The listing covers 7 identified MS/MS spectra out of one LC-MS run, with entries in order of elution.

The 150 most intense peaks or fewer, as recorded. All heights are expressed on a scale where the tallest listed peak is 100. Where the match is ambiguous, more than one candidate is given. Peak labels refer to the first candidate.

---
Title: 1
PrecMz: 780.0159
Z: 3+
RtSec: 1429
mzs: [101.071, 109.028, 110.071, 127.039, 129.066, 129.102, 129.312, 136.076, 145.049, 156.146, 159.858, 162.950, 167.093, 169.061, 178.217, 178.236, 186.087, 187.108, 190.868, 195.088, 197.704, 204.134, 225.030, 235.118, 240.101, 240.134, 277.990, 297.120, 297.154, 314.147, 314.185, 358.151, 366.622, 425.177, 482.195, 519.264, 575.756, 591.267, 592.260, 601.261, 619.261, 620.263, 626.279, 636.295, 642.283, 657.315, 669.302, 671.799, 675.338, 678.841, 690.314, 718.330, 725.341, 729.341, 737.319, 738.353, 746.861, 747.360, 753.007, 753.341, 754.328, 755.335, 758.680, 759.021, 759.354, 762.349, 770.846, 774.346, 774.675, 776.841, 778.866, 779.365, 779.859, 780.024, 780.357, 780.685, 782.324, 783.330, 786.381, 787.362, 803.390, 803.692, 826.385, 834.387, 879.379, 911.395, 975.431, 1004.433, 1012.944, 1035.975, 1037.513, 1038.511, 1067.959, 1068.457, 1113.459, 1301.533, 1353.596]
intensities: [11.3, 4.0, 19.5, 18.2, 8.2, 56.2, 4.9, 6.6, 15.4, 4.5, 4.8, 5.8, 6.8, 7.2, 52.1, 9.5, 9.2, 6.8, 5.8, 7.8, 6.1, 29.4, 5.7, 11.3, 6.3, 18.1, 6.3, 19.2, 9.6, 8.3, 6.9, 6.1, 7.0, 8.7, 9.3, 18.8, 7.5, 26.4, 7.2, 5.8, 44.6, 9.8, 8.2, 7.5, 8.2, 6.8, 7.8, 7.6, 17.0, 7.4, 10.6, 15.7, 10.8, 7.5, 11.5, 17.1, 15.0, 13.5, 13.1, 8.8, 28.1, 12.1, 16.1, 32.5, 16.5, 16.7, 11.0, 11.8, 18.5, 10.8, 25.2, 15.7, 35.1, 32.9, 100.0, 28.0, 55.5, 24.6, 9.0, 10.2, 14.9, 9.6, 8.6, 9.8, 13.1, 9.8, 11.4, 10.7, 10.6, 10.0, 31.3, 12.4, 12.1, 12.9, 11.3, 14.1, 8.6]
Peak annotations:
- 782.324: b7+
- 619.261: b6+
- 759.021: precursor-CH4SO+++ isotope
- 1037.513: y10+
- 204.134: y2+
- 754.328: a7+
- 591.267: a6+
- 783.330: b7+ isotope
- 110.071: immonium H
- 297.120: b3+
- 519.264: y10++
- 774.675: precursor-NH3+++ isotope
- 675.338: y7+
- 759.354: precursor-CH4SO+++ 2nd isotope
- 758.680: precursor-CH4SO+++
- 803.390: y8+
- 1301.533: b12+
- 879.379: b8+
- 1068.457: b20++ isotope
- 1038.511: y10+ isotope
- 755.335: a7+ isotope
- 1067.959: b20++
- 774.346: precursor-NH3+++
- 975.431: b18++
- 101.071: immonium Q
- 1113.459: b10+
- 1012.944: y19-NH3++
- 620.263: b6+ isotope
- 911.395: b17++
- 482.195: b5+
- 786.381: y8-NH3+
- 425.177: b4+
- 314.147: internal-GQQ
- 169.061: b2+
- 314.185: y3-H2O+
- 187.108: y2-NH3+
- 136.076: immonium Y
- 358.151: internal-GHY
- 601.261: b6-H2O+
Match: [Gln->pyro-Glu]-QGQQGHYPSM[Oxidation]TSPHQTGQGQKG (prob. 0.99)
Share of listed intensity explained: 44%

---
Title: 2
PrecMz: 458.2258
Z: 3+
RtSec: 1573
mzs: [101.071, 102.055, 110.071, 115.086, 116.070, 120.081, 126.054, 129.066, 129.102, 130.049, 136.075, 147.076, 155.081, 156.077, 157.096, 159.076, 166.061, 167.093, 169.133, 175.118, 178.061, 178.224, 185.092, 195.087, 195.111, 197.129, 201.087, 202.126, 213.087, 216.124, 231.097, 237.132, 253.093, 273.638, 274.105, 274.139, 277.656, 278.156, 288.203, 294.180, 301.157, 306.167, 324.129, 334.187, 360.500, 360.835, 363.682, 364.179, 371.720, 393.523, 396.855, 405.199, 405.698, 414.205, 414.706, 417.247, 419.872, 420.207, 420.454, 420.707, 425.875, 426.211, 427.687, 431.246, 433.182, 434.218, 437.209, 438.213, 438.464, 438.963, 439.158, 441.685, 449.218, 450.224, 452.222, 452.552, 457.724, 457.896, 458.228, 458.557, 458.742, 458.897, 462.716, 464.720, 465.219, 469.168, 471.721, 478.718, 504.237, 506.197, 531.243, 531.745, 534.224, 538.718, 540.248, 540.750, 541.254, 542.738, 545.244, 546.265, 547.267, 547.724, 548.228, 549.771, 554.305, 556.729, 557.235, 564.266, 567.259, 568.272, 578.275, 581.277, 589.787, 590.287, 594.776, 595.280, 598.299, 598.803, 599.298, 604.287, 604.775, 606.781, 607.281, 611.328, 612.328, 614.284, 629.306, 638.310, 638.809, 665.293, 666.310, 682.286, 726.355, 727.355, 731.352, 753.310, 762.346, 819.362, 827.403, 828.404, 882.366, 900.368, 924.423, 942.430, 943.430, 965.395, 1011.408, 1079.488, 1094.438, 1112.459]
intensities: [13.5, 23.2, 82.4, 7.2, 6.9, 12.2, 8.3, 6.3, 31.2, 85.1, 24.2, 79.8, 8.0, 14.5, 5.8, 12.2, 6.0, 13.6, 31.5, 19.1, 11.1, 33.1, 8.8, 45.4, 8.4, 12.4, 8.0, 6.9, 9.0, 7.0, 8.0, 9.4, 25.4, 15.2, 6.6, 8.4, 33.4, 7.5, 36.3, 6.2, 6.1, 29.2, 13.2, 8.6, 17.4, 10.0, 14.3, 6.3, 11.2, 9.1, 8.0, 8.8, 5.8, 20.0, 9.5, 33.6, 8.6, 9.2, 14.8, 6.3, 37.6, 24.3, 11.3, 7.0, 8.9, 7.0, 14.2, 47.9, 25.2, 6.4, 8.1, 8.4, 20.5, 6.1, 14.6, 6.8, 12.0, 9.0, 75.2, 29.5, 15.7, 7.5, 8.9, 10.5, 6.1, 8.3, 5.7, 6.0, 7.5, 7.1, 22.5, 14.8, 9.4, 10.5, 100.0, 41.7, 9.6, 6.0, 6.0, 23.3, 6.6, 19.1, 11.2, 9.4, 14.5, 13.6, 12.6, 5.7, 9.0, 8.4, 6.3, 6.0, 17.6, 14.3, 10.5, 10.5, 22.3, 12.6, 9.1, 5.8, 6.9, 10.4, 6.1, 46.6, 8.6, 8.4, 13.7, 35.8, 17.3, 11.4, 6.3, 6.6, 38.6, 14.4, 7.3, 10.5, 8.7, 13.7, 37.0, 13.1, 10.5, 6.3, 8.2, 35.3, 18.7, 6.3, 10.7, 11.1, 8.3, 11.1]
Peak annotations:
- 540.248: y9++
- 110.071: immonium H
- 458.228: precursor+++
- 611.328: y5+
- 195.087: internal-GH
- 540.750: y9++ isotope
- 726.355: y6+
- 425.875: y11+++
- 827.403: y7+
- 288.203: y2+
- 638.310: y11++
- 942.430: y8+
- 417.247: y3+
- 277.656: y4++
- 169.133: internal-PV-CO
- 306.167: y5++
- 253.093: internal-HD
- 426.211: y11+++ isotope
- 546.265: b5+
- 102.055: immonium E
- 531.243: y9-H2O++
- 449.218: internal-PVHD
- 414.205: y7++
- 175.118: y1+
- 943.430: y8+ isotope
- 589.787: y10++
- 360.500: y9+++
- 638.809: y11++ isotope
- 273.638: b5++
- 531.745: y9-H2O++ isotope
- 452.222: precursor-H2O+++
- 554.305: y4+
- 727.355: y6+ isotope
- 590.287: y10++ isotope
- 363.682: y6++
- 819.362: b8+
- 629.306: b6-H2O+
- 167.093: internal-GH-CO
- 324.129: internal-GHE
- 828.404: y7+ isotope
- 197.129: internal-PV
- 665.293: internal-PVHDTD
- 1079.488: y9+
- 360.835: y9+++ isotope
- 541.254: y9++ 2nd isotope
- 414.706: y7++ isotope
- 393.523: y10+++
- 462.716: y8-H2O++
- 405.199: y7-H2O++
- 762.346: b7+
- 612.328: y5+ isotope
- 334.187: internal-PVH
- 274.139: b5++ isotope
- 195.111: b2+
- 469.168: internal-HDTD
- 924.423: y8-H2O+
- 439.158: internal-DGHE
- 278.156: y4++ isotope
- 216.124: b4++
- 431.246: b4+
- 452.552: precursor-H2O+++ isotope
- 274.105: internal-TDG
- 547.267: b5+ isotope
- 294.180: b3+
- 450.224: internal-PVHD isotope
- 478.718: b9++
- 405.698: y7-H2O++ isotope
- 471.721: y8++
Match: PPVHDTDGHELR (prob. 0.99)
Share of listed intensity explained: 57%
Species: Hordeum vulgare

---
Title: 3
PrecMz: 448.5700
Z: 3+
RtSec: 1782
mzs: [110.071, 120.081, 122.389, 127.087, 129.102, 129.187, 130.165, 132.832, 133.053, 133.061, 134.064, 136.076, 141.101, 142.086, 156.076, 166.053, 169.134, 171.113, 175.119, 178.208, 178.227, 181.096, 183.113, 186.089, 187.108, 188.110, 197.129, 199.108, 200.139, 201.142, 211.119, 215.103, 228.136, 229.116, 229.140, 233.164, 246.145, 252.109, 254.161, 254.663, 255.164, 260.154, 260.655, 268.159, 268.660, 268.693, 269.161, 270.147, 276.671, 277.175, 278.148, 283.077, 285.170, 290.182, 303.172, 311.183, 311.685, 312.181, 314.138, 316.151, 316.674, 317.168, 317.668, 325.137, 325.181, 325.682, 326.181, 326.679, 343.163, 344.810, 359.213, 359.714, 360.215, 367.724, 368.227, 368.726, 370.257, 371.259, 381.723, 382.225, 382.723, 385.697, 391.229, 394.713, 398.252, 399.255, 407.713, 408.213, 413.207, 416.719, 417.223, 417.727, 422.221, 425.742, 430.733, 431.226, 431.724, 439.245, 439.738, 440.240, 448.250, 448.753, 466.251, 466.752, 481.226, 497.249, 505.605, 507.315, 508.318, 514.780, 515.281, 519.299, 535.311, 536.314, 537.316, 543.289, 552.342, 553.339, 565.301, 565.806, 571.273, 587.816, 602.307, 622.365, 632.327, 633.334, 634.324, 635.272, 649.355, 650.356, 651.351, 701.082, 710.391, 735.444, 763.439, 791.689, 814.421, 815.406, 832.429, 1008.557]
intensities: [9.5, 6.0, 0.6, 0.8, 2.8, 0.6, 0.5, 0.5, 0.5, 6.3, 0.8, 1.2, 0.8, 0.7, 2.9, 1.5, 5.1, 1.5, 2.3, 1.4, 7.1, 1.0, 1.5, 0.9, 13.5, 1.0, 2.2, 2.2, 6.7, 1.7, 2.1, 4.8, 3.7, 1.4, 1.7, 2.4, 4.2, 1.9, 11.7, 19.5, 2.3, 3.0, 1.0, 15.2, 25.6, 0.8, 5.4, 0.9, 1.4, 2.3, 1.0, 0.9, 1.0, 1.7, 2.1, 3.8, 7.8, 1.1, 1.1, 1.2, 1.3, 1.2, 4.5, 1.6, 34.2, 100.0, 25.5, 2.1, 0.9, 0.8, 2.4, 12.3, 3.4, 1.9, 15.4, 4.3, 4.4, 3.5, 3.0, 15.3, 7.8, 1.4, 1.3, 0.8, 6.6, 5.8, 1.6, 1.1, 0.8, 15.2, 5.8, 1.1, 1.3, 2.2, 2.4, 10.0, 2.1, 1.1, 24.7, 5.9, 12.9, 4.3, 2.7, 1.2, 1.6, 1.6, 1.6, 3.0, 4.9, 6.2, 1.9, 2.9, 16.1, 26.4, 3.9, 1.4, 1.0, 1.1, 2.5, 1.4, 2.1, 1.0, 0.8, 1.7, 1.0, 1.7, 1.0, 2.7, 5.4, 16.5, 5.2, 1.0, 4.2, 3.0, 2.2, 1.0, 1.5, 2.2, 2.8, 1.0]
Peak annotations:
- 416.719: y7++
- 187.108: a2+
- 514.780: y9++
- 417.223: y7++ isotope
- 215.103: b2+
- 317.668: y5++
- 260.154: y4++
- 519.299: y4+
- 832.429: y7+
- 466.251: y8++
- 565.301: y10++
- 175.119: y1+
- 815.406: y7-NH3+
- 515.281: y9++ isotope
- 407.713: y7-H2O++
- 814.421: y7-H2O+
- 565.806: y10++ isotope
- 466.752: y8++ isotope
- 316.151: b3+
- 417.727: y7++ 2nd isotope
- 408.213: y7-H2O++ isotope
- 188.110: a2+ isotope
- 260.655: y4++ isotope
- 634.324: y5+
- 413.207: b4+
Match: DVTPVPTDSTRR (prob. 0.90)
Share of listed intensity explained: 12%
Species: Hordeum vulgare

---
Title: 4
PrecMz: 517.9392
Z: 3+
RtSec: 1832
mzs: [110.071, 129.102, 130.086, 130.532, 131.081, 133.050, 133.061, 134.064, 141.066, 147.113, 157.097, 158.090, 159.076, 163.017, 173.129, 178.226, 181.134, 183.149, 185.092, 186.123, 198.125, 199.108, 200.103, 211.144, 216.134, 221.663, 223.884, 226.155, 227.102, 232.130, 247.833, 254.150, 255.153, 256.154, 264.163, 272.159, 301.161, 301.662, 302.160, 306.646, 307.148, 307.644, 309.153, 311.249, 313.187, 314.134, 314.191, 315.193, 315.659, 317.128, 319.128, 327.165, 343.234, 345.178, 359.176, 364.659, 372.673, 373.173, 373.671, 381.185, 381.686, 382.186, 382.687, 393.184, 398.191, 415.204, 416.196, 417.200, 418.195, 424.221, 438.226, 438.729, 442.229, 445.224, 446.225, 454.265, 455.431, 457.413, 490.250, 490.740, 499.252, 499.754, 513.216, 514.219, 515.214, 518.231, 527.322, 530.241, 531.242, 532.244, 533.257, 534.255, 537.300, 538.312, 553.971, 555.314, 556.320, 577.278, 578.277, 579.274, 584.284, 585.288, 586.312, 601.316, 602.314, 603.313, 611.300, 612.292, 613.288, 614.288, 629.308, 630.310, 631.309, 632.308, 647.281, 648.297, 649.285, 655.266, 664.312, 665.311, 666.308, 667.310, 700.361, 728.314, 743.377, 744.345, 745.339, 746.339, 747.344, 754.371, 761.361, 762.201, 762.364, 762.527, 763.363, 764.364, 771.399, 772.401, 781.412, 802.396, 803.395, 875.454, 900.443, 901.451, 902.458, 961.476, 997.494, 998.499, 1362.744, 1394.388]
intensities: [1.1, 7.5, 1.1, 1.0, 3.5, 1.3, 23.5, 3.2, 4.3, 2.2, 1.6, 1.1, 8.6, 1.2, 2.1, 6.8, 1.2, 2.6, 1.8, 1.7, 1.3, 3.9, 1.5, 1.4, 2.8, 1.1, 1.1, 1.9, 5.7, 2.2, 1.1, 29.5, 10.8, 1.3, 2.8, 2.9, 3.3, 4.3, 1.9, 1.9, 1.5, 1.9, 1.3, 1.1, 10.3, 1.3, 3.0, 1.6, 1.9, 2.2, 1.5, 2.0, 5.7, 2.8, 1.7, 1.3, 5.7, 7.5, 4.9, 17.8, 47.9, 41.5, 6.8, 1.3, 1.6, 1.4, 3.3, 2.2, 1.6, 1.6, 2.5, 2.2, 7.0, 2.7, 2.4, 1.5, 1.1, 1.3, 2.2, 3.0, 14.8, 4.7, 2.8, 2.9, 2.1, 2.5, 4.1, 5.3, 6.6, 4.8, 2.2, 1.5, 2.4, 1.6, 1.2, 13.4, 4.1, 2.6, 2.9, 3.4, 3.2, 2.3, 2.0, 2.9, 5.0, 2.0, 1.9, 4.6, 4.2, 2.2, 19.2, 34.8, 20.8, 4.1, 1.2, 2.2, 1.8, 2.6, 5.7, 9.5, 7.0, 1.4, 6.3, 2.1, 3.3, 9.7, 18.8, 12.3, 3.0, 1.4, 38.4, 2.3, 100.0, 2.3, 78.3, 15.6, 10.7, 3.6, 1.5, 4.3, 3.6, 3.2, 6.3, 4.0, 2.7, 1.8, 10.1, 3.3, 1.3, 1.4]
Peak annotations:
- 499.252: y9++
- 555.314: b5+
- 771.399: y7+
- 997.494: y9+
- 129.102: y1-H2O+
- 442.229: b4+
- 700.361: y6+
- 900.443: y8+
- 343.234: y3+
- 499.754: y9++ isotope
- 556.320: b5+ isotope
- 527.322: a5+
- 901.451: y8+ isotope
- 199.108: b2-NH3+
- 772.401: y7+ isotope
- 998.499: y9+ isotope
- 490.740: y9-NH3++
- 216.134: b2+
- 345.178: b3+
- 902.458: y8+ 2nd isotope
- 537.300: b5-H2O+
- 490.250: y9-H2O++
- 147.113: y1+
- 327.165: b3-H2O+
- 424.221: b4-H2O+
- 781.412: b7+
- 454.265: y4-H2O+
- 754.371: y7-NH3+
- 198.125: b2-H2O+
- 130.086: y1-NH3+
Match: KSEPIPEANNEPVK (prob. 0.99)
Share of listed intensity explained: 15%

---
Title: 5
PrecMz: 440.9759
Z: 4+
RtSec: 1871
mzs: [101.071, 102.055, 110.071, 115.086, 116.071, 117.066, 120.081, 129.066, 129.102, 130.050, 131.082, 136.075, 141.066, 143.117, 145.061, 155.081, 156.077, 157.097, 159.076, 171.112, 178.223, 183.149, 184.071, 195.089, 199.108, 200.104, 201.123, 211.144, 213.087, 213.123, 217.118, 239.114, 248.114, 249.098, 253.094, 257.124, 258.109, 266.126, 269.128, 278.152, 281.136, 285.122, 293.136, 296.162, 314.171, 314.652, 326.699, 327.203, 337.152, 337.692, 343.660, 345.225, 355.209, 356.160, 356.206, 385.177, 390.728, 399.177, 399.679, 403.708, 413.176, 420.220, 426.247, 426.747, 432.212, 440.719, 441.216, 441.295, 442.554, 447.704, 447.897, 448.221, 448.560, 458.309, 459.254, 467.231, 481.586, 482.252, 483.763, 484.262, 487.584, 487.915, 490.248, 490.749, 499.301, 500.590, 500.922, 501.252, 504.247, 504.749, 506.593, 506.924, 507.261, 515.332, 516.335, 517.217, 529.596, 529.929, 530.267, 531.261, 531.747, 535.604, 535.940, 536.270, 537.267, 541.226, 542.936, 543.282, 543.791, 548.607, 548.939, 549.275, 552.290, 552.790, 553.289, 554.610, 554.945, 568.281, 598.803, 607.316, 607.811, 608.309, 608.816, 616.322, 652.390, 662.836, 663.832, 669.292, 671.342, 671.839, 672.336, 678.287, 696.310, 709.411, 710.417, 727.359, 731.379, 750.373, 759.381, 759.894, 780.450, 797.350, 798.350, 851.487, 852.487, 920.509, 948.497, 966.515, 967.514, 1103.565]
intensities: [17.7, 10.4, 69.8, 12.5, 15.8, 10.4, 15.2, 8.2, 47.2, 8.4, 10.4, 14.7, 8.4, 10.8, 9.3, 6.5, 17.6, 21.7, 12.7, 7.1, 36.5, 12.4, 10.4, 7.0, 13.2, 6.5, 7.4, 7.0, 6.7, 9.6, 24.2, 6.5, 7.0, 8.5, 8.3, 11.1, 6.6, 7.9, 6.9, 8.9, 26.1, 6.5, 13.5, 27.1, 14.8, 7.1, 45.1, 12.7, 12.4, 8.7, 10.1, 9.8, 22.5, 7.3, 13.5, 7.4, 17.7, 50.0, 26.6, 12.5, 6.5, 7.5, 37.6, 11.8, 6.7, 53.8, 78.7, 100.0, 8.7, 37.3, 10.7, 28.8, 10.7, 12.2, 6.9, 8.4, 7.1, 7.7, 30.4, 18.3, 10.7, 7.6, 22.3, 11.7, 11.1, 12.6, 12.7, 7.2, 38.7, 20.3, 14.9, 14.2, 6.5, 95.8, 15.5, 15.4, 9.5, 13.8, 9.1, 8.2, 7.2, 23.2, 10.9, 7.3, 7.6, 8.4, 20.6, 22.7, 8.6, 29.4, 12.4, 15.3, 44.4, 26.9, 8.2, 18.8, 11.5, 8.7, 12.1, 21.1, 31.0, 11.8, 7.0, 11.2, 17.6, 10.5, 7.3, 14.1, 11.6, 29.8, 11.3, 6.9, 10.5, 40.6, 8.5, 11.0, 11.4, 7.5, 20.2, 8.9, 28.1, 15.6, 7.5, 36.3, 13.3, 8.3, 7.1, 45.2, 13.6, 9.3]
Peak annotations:
- 515.332: y5+
- 110.071: immonium H
- 129.102: a2+
- 966.515: y10+
- 326.699: y6++
- 552.290: y11++
- 709.411: y7+
- 426.247: y9++
- 851.487: y9+
- 607.811: y12-NH3++
- 483.763: y10++
- 671.839: y13-NH3++
- 780.450: y8+
- 552.790: y11++ isotope
- 535.604: y16+++
- 543.282: y11-H2O++
- 355.209: y7++
- 157.097: b2+
- 607.316: y12-H2O++
- 759.381: y15++
- 554.610: y17+++
- 484.262: y10++ isotope
- 390.728: y8++
- 101.071: immonium Q
- 652.390: y6+
- 516.335: y5+ isotope
- 506.593: y15+++
- 506.924: y15+++ isotope
- 967.514: y10+ isotope
- 852.487: y9+ isotope
- 327.203: y6++ isotope
- 159.076: internal-GT
- 458.309: y4+
- 426.747: y9++ isotope
- 608.309: y12-NH3++ isotope
- 671.342: y13-H2O++
- 554.945: y17+++ isotope
- 672.336: y13-NH3++ isotope
- 616.322: y12++
- 257.124: internal-QQ
- 535.940: y16+++ isotope
- 487.584: y14+++
- 131.082: internal-GT-CO
- 117.066: internal-GS-CO
- 345.225: y3+
- 1103.565: y11+
- 145.061: internal-GS
- 710.417: y7+ isotope
- 141.066: internal-GT-H2O
- 253.094: internal-HD
- 129.066: internal-AG
- 553.289: y11++ 2nd isotope
- 266.126: internal-QH
- 487.915: y14+++ isotope
- 750.373: y15-H2O++
- 536.270: y16+++ 2nd isotope
- 171.112: y2-H2O+
- 948.497: y10-H2O+
- 195.089: internal-GH
- 608.816: y12-NH3++ 2nd isotope
- 258.109: internal-DAA
- 200.104: internal-AAG
- 507.261: y15+++ 2nd isotope
Match: VGSGTQQHDAAGHGIRLG (prob. 0.99)
Share of listed intensity explained: 48%
Species: Hordeum vulgare

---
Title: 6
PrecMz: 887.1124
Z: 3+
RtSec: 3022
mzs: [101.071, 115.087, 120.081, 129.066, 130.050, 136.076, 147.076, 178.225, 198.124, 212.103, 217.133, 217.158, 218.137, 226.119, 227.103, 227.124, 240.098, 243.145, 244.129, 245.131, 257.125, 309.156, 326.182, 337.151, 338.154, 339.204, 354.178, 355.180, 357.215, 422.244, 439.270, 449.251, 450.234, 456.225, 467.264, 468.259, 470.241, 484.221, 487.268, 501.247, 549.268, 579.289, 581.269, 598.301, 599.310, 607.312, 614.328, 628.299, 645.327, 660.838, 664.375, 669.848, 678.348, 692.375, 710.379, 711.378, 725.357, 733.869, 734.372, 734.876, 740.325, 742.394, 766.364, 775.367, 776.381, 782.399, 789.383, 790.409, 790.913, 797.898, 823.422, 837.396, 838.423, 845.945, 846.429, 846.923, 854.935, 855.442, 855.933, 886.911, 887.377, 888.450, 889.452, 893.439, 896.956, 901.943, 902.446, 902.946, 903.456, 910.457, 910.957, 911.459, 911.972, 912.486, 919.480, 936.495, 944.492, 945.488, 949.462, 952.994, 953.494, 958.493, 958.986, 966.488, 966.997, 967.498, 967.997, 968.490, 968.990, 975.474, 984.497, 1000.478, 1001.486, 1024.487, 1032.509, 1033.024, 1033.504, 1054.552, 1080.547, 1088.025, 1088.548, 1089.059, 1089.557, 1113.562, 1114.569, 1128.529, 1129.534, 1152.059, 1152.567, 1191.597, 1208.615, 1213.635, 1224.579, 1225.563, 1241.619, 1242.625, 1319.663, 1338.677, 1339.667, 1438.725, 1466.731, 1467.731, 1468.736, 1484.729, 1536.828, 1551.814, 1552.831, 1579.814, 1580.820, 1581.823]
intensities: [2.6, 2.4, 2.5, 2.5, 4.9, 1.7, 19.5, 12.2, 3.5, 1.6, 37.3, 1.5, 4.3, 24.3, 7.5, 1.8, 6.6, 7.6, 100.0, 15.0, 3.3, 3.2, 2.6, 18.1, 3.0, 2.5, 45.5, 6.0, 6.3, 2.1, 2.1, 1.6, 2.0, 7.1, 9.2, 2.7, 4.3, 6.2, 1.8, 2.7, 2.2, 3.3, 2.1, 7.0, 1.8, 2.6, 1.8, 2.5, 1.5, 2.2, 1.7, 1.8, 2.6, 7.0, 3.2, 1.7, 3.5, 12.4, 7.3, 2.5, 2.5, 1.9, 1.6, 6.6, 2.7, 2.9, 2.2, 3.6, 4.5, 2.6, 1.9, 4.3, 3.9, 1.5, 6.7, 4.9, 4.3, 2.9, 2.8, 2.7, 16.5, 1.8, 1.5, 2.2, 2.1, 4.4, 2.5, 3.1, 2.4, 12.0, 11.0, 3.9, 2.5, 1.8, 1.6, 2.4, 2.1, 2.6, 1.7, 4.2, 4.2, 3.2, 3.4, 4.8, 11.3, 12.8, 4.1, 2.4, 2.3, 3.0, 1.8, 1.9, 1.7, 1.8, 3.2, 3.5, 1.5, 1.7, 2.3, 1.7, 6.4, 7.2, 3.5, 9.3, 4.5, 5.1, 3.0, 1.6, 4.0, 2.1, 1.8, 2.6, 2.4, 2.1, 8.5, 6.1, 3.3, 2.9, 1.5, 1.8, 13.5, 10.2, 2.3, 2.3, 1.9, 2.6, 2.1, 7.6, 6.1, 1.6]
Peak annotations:
- 244.129: y2+
- 354.178: internal-PQQ
- 226.119: y2-H2O+
- 147.076: y1+
- 337.151: b3+
- 245.131: y2+ isotope
- 467.264: y4-H2O+
- 227.103: y2-NH3+
- 1089.059: y18++ isotope
- 456.225: a4+
- 692.375: internal-PQQPQL
- 598.301: internal-PFPQQ
- 775.367: internal-PHQHQF
- 240.098: b2+
- 1088.548: y18++
- 357.215: y3+
- 484.221: b4+
- 355.180: internal-PQQ isotope
- 130.050: y1-NH3+
- 790.913: y13-NH3++
- 901.943: b15++
- 854.935: y14-NH3++
- 837.396: b7+
- 470.241: internal-QPFP
- 1152.567: b19++ isotope
- 1089.557: y18++ 2nd isotope
- 579.289: internal-PQQPQ
- 710.379: y6+
- 309.156: a3+
- 902.946: b15++ 2nd isotope
- 338.154: b3+ isotope
- 975.474: b16++
- 855.442: y14-NH3++ isotope
- 501.247: internal-FPQQ
- 101.071: immonium Q
- 902.446: b15++ isotope
- 129.066: y1-H2O+
- 120.081: immonium F
- 339.204: y3-H2O+
- 911.972: y15++
- 628.299: internal-PHQHQ
- 903.456: b15++ 3rd isotope
- 1484.729: y12+
- 893.439: b15-NH3++
- 581.269: b5+
- 599.310: internal-PFPQQ isotope
- 1208.615: b20++
- 227.124: y2-H2O+ isotope
- 1088.025: b18++
- 711.378: y6+ isotope
- 1152.059: b19++
- 212.103: a2+
Match: [Gln->pyro-Glu]-QQPFPQQPQLPHQHQFPQQLPQ (prob. 0.99)
Share of listed intensity explained: 49%
Species: Hordeum vulgare

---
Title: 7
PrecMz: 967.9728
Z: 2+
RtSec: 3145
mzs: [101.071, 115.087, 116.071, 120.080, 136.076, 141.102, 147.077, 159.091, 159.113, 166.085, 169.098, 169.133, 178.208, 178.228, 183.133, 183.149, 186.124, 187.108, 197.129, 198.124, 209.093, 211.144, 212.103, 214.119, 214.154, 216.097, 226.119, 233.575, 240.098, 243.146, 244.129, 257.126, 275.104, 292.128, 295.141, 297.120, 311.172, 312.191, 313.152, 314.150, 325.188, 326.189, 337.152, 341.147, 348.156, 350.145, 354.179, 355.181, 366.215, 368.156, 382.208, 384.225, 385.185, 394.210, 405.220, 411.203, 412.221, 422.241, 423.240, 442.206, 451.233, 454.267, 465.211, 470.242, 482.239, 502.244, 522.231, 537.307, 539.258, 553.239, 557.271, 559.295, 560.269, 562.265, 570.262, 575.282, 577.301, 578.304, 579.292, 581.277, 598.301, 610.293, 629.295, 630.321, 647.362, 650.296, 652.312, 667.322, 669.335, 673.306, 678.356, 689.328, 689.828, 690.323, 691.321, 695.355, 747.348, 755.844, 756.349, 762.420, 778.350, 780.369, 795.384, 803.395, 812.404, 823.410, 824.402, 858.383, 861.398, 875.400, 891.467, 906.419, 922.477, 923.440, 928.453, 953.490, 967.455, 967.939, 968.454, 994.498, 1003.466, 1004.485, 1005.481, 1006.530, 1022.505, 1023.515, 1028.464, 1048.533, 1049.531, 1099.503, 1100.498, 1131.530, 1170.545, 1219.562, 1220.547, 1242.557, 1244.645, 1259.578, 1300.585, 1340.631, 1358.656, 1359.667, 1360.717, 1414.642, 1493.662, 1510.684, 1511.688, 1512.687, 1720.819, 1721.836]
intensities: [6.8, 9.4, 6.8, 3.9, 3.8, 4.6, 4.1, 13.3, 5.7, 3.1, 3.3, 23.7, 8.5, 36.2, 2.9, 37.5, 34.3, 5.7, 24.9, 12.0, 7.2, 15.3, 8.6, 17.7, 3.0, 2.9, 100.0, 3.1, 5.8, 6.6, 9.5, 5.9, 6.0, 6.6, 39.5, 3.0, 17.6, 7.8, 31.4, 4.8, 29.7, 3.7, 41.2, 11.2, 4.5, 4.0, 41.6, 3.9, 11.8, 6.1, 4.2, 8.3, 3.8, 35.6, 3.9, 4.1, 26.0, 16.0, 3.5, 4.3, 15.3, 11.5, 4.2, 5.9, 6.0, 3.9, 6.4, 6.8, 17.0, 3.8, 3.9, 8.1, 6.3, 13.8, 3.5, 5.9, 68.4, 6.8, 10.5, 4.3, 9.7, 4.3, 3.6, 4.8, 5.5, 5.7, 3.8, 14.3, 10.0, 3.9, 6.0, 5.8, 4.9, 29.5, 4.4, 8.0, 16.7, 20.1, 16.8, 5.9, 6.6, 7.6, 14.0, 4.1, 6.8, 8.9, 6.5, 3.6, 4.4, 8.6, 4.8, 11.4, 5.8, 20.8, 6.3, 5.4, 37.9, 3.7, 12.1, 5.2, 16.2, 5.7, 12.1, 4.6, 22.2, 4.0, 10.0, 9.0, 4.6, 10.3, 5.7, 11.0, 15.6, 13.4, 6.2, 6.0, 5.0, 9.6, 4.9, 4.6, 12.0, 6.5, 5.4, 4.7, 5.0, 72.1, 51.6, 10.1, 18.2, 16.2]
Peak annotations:
- 577.301: y5+
- 337.152: b3+
- 690.323: b6+
- 747.348: b7+
- 1003.466: b9+
- 562.265: b5+
- 1358.656: b12+
- 1131.530: b10+
- 1259.578: b11+
- 875.400: b8+
- 559.295: y5-H2O+
- 209.093: b2+
- 101.071: immonium Q
- 578.304: y5+ isotope
- 1359.667: b12+ isotope
- 560.269: y5-NH3+
- 1242.557: b11-NH3+
- 1340.631: b12-H2O+
- 691.321: b6+ isotope
- 120.080: immonium F
- 858.383: b8-NH3+
- 166.085: y1+
Match: [Gln->pyro-Glu]-QPQPQQGQQQQVPQSVF (prob. 0.99)
Share of listed intensity explained: 17%

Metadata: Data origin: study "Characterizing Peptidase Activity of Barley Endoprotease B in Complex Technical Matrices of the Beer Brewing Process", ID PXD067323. The study covers Hordeum vulgare subsp. vulgare and Komagataella phaffii. These are peptides measured without any protease digest. The mass spectrometer used was Orbitrap Fusion Lumos, with HCD as the fragmentation method.